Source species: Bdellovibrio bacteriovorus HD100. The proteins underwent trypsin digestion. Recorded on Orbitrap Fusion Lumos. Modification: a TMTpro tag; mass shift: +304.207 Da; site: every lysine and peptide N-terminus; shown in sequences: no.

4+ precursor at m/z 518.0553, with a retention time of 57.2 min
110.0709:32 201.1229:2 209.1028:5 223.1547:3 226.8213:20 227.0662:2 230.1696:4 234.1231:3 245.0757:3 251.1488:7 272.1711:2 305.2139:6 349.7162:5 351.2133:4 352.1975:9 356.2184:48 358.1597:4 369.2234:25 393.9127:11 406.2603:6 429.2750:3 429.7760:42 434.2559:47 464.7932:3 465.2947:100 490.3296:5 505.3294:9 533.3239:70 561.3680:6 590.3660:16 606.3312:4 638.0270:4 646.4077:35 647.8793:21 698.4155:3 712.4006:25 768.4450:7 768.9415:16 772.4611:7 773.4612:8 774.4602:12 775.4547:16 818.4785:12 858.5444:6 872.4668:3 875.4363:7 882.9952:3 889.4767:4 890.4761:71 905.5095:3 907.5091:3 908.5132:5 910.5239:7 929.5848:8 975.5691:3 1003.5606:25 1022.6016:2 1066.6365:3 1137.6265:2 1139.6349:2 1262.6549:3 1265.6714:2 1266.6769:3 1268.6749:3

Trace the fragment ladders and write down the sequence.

Precursor (4+) at m/z 518.0553: neutral mass 2068.192 Da.

From a start of water plus a proton (19.018), the y ions read from the C-terminal end:
y2 272.1711: +253.1533 = a gap that could be P + R
y3 369.2234: +97.0523 = P
y5 858.5444: +489.3210 = a gap that could be G + K(+304.21)
y6 929.5848: +71.0404 = A
y7 1066.6365: +137.0517 = H
The last y ion falls 1002.56 short of MH+, which corresponds to an unassigned stretch

From the N-terminus, the b series, with one proton (1.007) as its origin:
b1 434.2559: +433.2486 = E with the terminal +304.21
b2 533.3239: +99.0680 = V
b3 646.4077: +113.0838 = L/I
b4 775.4547: +129.0470 = E
b5 890.4761: +115.0214 = D
b6 1003.5606: +113.0845 = L/I
b? 1268.6749: +265.1143 = a gap that could be H + Q

The complement of y 858.5444 lies 57.01 from b 1268.6749: G
The complement of y 369.2234 lies 432.31 from b 1268.6749: K(+304.21)

Result: EVLEDLHAGKP(253.1533 Da), incomplete where a mass is shown. Each L may be isoleucine.

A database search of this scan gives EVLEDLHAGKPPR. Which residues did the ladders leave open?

253.1533: PR, 253.154 by calculation
Its calculated mass is 2068.193 Da, and the precursor gives 2068.192.

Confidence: almost certain, 99%
Matched peaks: immonium H (110.0709) | HA internal (209.1028) | LH-CO internal (223.1547) | ED-H2O internal (227.0662) | ED internal (245.0757) | LH internal (251.1488) | y2 (272.1711) | tag ion (305.2139) | y3-H2O (351.2133) | y3-NH3 (352.1975) | y7(3+) (356.2184) | LED internal (358.1597) | y3 (369.2234) | y8(3+) (393.9127) | a1 (406.2603) | y5(2+) (429.7760) | b1 (434.2559) | y6(2+) (465.2947) | GK internal (490.3296) | a2 (505.3294) | b2 (533.3239) | AGK internal (561.3680) | y8(2+) (590.3660) | b8(2+) (606.3312) | b3 (646.4077) | y9(2+) (647.8793) | y10(2+) (712.4006) | y11(2+) (768.9415) | b4 (775.4547) | y12(2+) (818.4785) | y5 (858.5444) | b5-H2O (872.4668) | b5 (890.4761) | y6 (929.5848) | a6 (975.5691) | b6 (1003.5606) | y7 (1066.6365) | b9 (1268.6749)